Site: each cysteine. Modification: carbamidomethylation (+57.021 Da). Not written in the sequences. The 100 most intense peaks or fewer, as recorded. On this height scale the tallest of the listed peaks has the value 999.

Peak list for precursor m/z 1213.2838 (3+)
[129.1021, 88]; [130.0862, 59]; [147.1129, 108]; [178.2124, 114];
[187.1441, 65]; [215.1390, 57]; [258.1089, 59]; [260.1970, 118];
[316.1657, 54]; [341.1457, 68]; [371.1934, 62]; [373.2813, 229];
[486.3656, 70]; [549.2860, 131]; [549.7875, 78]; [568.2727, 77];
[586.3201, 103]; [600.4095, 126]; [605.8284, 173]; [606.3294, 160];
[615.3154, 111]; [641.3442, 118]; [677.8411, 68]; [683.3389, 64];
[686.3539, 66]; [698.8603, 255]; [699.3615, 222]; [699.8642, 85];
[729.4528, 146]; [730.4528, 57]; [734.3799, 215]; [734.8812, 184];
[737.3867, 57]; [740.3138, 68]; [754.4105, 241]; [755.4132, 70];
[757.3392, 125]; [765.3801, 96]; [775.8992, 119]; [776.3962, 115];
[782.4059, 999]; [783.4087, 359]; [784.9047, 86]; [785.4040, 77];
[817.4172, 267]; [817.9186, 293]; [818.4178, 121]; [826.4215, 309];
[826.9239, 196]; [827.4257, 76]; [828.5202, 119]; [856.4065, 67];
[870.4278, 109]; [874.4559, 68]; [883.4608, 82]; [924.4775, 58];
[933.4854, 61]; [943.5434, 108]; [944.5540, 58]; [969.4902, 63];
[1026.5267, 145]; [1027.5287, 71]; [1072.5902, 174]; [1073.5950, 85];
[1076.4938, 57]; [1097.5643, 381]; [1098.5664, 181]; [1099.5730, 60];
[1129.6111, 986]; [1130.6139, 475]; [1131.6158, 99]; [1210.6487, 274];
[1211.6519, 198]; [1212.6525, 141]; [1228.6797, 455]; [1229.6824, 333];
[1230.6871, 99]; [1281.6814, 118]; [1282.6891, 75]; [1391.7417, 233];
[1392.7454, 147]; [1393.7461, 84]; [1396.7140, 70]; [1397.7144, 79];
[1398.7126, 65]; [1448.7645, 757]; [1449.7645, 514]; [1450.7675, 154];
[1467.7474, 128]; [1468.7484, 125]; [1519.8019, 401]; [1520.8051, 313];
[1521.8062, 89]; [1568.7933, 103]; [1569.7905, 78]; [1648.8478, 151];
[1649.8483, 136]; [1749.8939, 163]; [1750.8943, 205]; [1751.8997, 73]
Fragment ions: 147.1129 -> y1 | 260.1970 -> y2 | 373.2813 -> y3 | 187.1441 -> y3++ | 486.3656 -> y4 | 600.4095 -> y5 | 729.4528 -> y6 | 828.5202 -> y7 | 943.5434 -> y8 | 1072.5902 -> y9 | 1129.6111 -> y10 | 1228.6797 -> y11 | 1391.7417 -> y12 | 1448.7645 -> y13 | 1519.8019 -> y14 | 1648.8478 -> y15 | 1749.8939 -> y16 | 129.1021 -> y1-H2O | 130.0862 -> y1-NH3 | 215.1390 -> int. TL | 258.1089 -> int. ADA | 316.1657 -> int. PFA | 371.1934 -> int. AIAD | 615.3154 -> int. PFAIAD | 730.4528 -> y6 13C | 944.5540 -> y8 13C | 1073.5950 -> y9 13C | 1130.6139 -> y10 13C | 1131.6158 -> y10 13C2 | 1229.6824 -> y11 13C | 1230.6871 -> y11 13C2 | 1392.7454 -> y12 13C | 1393.7461 -> y12 13C2 | 1449.7645 -> y13 13C | 1450.7675 -> y13 13C2 | 1520.8051 -> y14 13C | 1521.8062 -> y14 13C2 | 1649.8483 -> y15 13C | 1750.8943 -> y16 13C | 1751.8997 -> y16 13C2
Peptide call: [+42.0106]-TLAAEM[+15.9949]NVPFAIADATTLTEAGYVGEDVENILLK [0.99]
Mods: acetylation on the N-terminus and oxidation on M6 | Calculated monoisotopic mass: 3636.8121 Da | Error: +4.8 ppm | Share of listed intensity explained: 47% | Bond coverage: 16 of 33

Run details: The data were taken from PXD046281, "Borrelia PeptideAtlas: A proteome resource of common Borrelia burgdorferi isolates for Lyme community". The sample was taken from Borreliella burgdorferi. Recorded for this sample: run type: fraction series; strain: B31-5A4; extract: total proteome, high pH reversed-phase fractionation; fraction: fraction 3.